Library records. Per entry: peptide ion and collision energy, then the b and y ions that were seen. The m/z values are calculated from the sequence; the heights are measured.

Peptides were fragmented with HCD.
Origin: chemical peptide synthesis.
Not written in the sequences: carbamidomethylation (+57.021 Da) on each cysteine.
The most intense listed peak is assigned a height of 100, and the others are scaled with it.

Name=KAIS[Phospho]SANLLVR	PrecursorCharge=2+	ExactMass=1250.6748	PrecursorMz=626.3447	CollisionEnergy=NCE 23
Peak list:
175.12: 85 y1
200.14: 41 b2
274.19: 42 y2
313.22: 46 b3
387.27: 40 y3
562.30: 23 y10++
614.40: 23 y5
685.44: 30 y6
772.47: 100 y7
865.42: 23 b8
939.47: 94 y8
978.50: 42 b9
1052.55: 33 y9
1077.57: 51 b10
1123.59: 67 y10

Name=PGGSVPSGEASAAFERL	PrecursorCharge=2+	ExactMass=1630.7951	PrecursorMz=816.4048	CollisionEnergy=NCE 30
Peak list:
155.08: 5 b2
212.10: 19 b3
288.20: 3 y2
299.14: 36 b4
398.20: 22 b5
417.25: 1 y3
495.26: 1 b6
564.31: 2 y4
617.81: 11 y12++
635.35: 2 y5
667.34: 2 y13++
706.39: 2 y6
793.42: 4 y7
864.46: 6 y8
993.50: 2 y9
1050.52: 5 y10
1137.55: 6 y11
1234.61: 100 y12
1333.67: 3 y13
1477.73: 1 y15
1534.75: 1 y16

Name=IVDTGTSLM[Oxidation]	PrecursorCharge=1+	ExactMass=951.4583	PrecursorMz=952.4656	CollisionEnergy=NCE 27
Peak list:
166.05: 87 y1
213.16: 18 b2
279.14: 100 y2
328.19: 25 b3
366.17: 87 y3
429.23: 33 b4
467.22: 75 y4
486.26: 30 b5
524.24: 69 y5
587.30: 70 b6
625.29: 87 y6
674.34: 78 b7
740.31: 73 y7
787.42: 58 b8
839.38: 12 y8

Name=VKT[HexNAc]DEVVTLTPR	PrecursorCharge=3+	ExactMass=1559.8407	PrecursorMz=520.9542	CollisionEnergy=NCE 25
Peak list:
228.17: 62 b2
272.17: 20 y2
294.18: 7 y5++
343.71: 3 y6++
373.22: 46 y3
486.30: 35 y4
587.35: 100 y5
686.42: 54 y6
785.49: 19 y7
914.53: 16 y8
1029.56: 21 y9